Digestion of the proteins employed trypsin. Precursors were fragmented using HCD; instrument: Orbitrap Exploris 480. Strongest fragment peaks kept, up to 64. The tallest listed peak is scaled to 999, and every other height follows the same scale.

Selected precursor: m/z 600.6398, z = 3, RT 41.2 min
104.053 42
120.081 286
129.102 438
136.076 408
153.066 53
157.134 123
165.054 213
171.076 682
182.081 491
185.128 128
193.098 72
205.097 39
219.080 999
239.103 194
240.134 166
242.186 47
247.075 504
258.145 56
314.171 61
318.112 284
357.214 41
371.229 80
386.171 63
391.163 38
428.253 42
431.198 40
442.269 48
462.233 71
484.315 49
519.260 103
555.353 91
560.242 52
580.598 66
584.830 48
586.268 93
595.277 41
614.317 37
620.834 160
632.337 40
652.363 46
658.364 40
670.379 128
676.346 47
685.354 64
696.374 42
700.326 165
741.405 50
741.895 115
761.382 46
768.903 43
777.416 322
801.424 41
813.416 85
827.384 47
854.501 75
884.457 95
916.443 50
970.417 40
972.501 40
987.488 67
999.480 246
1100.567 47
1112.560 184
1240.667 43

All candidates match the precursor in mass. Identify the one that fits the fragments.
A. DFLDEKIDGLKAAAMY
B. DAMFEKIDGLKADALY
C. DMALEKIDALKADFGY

C. Ion types: b and y; matched: 1 for A, 3 for B and 21 for C.

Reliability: 0.90
Ion assignments: 182.081 is y1 +Y, 239.103 is y2 +G, 386.171 is y3 +F, 700.326 is y6 +KAD, 813.416 is y7 +L, 884.457 is y8 +A, 999.480 is y9 +D, 1112.560 is y10 +I, 1240.667 is y11 +K, 620.834 is y11++, 685.354 is y12++ +E, 741.895 is y13++ +L, 777.416 is y14++ +A, 247.075 is b2 +DM, 318.112 is b3 +A, 431.198 is b4 +L, 560.242 is b5 +E, 801.424 is b7 +KI, 916.443 is b8 +D, 987.488 is b9 +A, 1100.567 is b10 +L, 676.346 is y12-H2O++, 768.903 is y14-NH3++, 219.080 is a2, 157.134 is int(AL-CO), 185.128 is int(AL), 205.097 is int(FG), 240.134 is int(EK-H2O), 242.186 is int(KI), 258.145 is int(EK), 314.171 is int(ALE), 357.214 is int(KID), 371.229 is int(LEK), 391.163 is int(ADFG), 428.253 is int(KIDA), 442.269 is int(ALEK), 462.233 is int(KADF), 484.315 is int(LEKI), 104.053 is imm(M), 120.081 is imm(F), 136.076 is imm(Y)